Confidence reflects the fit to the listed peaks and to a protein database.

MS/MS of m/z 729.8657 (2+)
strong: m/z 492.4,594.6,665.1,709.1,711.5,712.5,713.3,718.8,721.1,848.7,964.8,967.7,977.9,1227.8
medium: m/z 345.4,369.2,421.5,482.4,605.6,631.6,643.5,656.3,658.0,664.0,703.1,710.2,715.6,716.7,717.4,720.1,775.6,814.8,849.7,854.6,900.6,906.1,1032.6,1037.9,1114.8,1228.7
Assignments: y3 (345.4) | y4 (492.4) | y5 (605.6) | y7 (848.7) | y8 (977.9) | b3 (369.2) | b4 (482.4) | b7 (854.6) | b8 (967.7) | b9 (1114.8) | b10 (1227.8) | precursor-18^2 (721.1) | y7 isotope (849.7) | b10 isotope (1228.7)
Suggested sequence: [Gln->pyro-Glu]-QQEIENEIFLGR (high)
Chemical formula: C64H99N17O22; Theoretical neutral mass: 1457.7151 Da; Precursor mass error: +1.2 ppm; Bond coverage: 7 of 11; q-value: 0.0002; Order taken from the database: Q1-E3, N6-E7, G11-R12

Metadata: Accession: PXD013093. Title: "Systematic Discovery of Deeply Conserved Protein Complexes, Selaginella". Material from Selaginella moellendorffii was analysed. The sample: run type: fraction series; material: green tissue; extract: native protein extract, size exclusion chromatography; fraction: SEC fraction 03. Proteolytic enzyme: trypsin. Acquired on Orbitrap Fusion Lumos. Low-resolution MS/MS; allow 0.5 m/z on fragment masses.